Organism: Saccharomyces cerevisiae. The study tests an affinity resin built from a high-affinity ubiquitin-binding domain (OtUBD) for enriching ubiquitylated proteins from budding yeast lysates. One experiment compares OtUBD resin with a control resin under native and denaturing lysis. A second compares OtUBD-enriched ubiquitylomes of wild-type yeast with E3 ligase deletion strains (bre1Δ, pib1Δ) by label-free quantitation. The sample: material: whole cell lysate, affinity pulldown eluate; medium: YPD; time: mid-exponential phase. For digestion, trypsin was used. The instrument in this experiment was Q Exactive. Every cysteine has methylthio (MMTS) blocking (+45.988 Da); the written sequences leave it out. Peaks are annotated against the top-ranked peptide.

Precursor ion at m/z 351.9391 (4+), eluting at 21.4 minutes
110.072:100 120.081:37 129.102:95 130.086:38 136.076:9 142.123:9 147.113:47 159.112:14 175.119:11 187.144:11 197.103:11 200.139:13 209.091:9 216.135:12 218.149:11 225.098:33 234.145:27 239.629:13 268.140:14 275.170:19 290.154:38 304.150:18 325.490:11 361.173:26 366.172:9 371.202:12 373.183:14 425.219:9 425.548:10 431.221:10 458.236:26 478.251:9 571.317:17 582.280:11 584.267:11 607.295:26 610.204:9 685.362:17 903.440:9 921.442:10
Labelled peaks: 147.113 [y1 +K]; 234.145 [y2 +S]; 371.202 [y3 +H]; 458.236 [y4 +S]; 571.317 [y5 +I]; 685.362 [y6 +N]; 431.221 [y11 3+]; 129.102 [y1-H2O]; 130.086 [y1-NH3]; 216.135 [y2-H2O]; 187.144 [a2]; 373.183 [int. TDR]; 110.072 [imm H]
Sequences that fit:
#1 ITDRPHNISHSK (99%)
Formula: C59H97N21O19 | Error: +0.2 ppm | Share of listed intensity explained: 51% | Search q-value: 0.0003 | Source protein: Low-affinity phosphate transporter PHO90 (PHO90, P39535) | Protein positions: 321-332 | Species: Saccharomyces cerevisiae | Neutral mass: 1403.727 Da | Residues the ladder does not order: T2-H6